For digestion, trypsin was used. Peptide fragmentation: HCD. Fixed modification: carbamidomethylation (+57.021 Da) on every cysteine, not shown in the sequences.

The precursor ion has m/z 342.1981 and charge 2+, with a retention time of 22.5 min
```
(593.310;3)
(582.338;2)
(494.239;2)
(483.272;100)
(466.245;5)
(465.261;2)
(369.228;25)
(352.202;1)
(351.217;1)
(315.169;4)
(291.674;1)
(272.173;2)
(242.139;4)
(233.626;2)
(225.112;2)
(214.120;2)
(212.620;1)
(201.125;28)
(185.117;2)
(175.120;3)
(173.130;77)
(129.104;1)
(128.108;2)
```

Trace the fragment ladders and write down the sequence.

Precursor at m/z 342.1981 and 2+, hence neutral mass 682.382 Da.

y ladder from the C-terminus, baseline water + proton = 19.018:
y1 175.120: +156.102 = R
y2 272.173: +97.053 = P
y3 369.228: +97.055 = P
y4 483.272: +114.044 = N
y5 582.338: +99.066 = V
Spacing between the final y ion and MH+: 101.05 = T

b series read N-terminus first; origin at a proton (1.007):
b2 201.125: +200.118 = a gap (could be L/I + S, or T + V, in either order)
b3 315.169: +114.044 = N
Going from the last b ion to the whole peptide (MH+ minus water): 350.21 = an unassigned stretch

So the match is TVNPPR, and its mass works out to 682.376 Da.

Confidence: near certain
Fragment ions: y4 at 483.27 | a2 at 173.13 | b2 at 201.13 | y3 at 369.23 | y4-NH3 at 466.25 | y4²⁺ at 242.14 | b3 at 315.17 | y1 at 175.12 | y2 at 272.17 | y4-NH3²⁺ at 233.63 | internal-VN at 214.12 | y4-H2O at 465.26 | y5 at 582.34 | y5²⁺ at 291.67 | y3-H2O at 351.22 | y3-NH3 at 352.20